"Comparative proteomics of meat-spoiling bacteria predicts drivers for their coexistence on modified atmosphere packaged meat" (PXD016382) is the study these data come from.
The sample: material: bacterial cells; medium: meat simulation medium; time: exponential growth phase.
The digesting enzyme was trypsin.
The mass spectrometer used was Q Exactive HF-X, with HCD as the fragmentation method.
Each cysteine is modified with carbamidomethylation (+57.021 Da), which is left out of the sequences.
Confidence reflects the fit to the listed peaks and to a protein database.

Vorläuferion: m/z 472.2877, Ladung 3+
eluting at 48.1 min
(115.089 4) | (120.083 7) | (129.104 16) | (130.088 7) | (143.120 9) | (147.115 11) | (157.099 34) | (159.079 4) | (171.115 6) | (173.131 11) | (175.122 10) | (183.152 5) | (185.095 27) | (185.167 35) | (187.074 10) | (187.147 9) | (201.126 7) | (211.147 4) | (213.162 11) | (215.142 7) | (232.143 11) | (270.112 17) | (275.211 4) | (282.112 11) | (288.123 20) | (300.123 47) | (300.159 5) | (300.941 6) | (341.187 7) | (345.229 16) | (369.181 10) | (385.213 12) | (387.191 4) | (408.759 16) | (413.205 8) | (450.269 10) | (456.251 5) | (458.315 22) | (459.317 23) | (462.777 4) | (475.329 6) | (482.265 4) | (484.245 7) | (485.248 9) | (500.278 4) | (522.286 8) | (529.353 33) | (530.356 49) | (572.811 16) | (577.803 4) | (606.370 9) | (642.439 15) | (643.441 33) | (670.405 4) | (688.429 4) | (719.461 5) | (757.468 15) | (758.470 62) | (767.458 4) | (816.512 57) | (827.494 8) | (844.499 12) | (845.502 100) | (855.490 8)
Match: VLGETVPLMSLKK
Conf.: confident
PTMs: none | Formula: C64H115N15O18S | Calculated mass: 1413.8265 Da | Precursor mass error: +10.4 ppm | Intensity explained: 19% | Neutral mass: 1413.841 Da | Order taken from the database: V1-L2, G3-T5, S10-L11
Ion assignments: 129.104 = y(1)-18; 130.088 = y(1)-17; 147.115 = y(1); 185.167 = a(2); 213.162 = b(2); 275.211 = y(2); 408.759 = y(7)^2; 475.329 = y(4); 482.265 = b(5)-18; 500.278 = b(5); 606.370 = y(5); 719.461 = y(6); 816.512 = y(7)